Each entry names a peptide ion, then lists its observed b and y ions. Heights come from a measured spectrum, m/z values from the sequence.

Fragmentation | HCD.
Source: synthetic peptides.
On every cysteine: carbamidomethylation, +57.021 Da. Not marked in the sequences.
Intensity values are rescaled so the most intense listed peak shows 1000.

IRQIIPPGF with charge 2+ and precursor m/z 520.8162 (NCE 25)
166.086: 50 = y1+
312.713: 30 = b5++
320.160: 80 = y3+
361.240: 80 = b6++
409.766: 20 = b7++
417.213: 960 = y4+
438.277: 10 = b8++
511.335: 30 = b4+
530.297: 10 = y5+
624.419: 1000 = b5+
721.472: 40 = b6+
875.546: 50 = b8+

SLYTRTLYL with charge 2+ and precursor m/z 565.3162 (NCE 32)
132.102: 170 = y1+
201.123: 160 = b2+
295.165: 180 = y2+
364.187: 10 = b3+
621.336: 50 = b5+
665.398: 50 = y5+
722.383: 120 = b6+
766.446: 320 = y6+
835.467: 340 = b7+
929.509: 1000 = y7+
998.531: 220 = b8+

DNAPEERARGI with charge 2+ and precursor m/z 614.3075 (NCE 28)
230.077: 90 = b2+
286.685: 30 = y5++
301.114: 40 = b3+
351.206: 70 = y6++
416.262: 20 = y4+
464.254: 50 = y8++
499.773: 40 = y9++
520.249: 90 = b9++
548.760: 20 = b10++
556.794: 1000 = y10++
572.363: 20 = y5+
701.405: 10 = y6+

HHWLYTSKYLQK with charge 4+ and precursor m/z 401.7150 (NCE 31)
138.066: 70 = b2++
147.113: 230 = y1+
192.101: 130 = b4+++
231.106: 160 = b3++
275.125: 1000 = b2+
275.171: 130 = y2+
276.163: 30 = y4++
287.648: 60 = b4++
340.211: 40 = y5++
344.190: 10 = y8+++
369.180: 40 = b5++
383.727: 120 = y6++
388.255: 250 = y3+
406.201: 20 = b9+++
419.703: 30 = b6++
434.250: 220 = y7++
461.204: 590 = b3+
463.219: 30 = b7++
515.782: 200 = y8++
551.319: 330 = y4+
572.324: 20 = y9++
574.288: 310 = b4+
679.414: 80 = y5+
737.352: 60 = b5+
766.446: 170 = y6+
867.493: 120 = y7+
925.432: 20 = b7+
1030.557: 20 = y8+

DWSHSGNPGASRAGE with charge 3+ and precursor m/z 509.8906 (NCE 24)
148.060: 60 = y1+
205.082: 10 = y2+
276.119: 10 = y3+
295.648: 20 = y6++
302.114: 40 = b2+
372.685: 1000 = y8++
392.654: 50 = b7++
432.220: 30 = y4+
441.180: 60 = b8++
469.691: 230 = b9++
505.210: 70 = b10++
519.252: 260 = y5+
526.204: 10 = b4+
590.289: 280 = y6+
613.237: 10 = b5+
613.779: 90 = y13++
626.776: 20 = b12++
647.311: 240 = y7+
662.295: 20 = b13++
670.258: 20 = b6+
690.806: 30 = b14++
744.363: 90 = y8+
784.301: 390 = b7+
938.375: 20 = b9+

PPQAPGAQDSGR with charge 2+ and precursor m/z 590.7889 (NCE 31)
175.119: 30 = y1+
195.113: 50 = b2+
319.172: 380 = y3+
323.171: 180 = b3+
394.208: 310 = b4+
429.707: 60 = y9++
434.199: 30 = y4+
493.736: 30 = y10++
542.263: 800 = y11++
562.258: 30 = y5+
619.320: 20 = b7+
633.295: 20 = y6+
690.317: 70 = y7+
787.369: 1000 = y8+
858.406: 410 = y9+
862.405: 210 = b9+
986.465: 160 = y10+
1083.518: 160 = y11+

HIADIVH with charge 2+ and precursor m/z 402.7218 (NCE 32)
156.077: 1000 = y1+
251.150: 270 = b2+
255.145: 160 = y2+
322.187: 30 = b3+
368.229: 30 = y3+
437.214: 320 = b4+
483.256: 20 = y4+
550.298: 130 = b5+
554.293: 90 = y5+
649.367: 30 = b6+
667.377: 40 = y6+

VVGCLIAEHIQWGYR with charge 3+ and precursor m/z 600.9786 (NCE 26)
175.119: 10 = y1+
199.144: 160 = b2+
256.166: 30 = b3+
395.204: 20 = y3+
480.246: 30 = y7++
529.280: 10 = b5+
544.767: 20 = y8++
580.286: 80 = y9++
581.283: 40 = y4+
636.828: 130 = y10++
693.370: 130 = y11++
709.342: 50 = y5+
773.385: 60 = y12++
801.896: 1000 = y13++
822.426: 30 = y6+
851.430: 120 = y14++
959.485: 40 = y7+
1088.527: 20 = y8+
1159.564: 50 = y9+
1272.648: 10 = y10+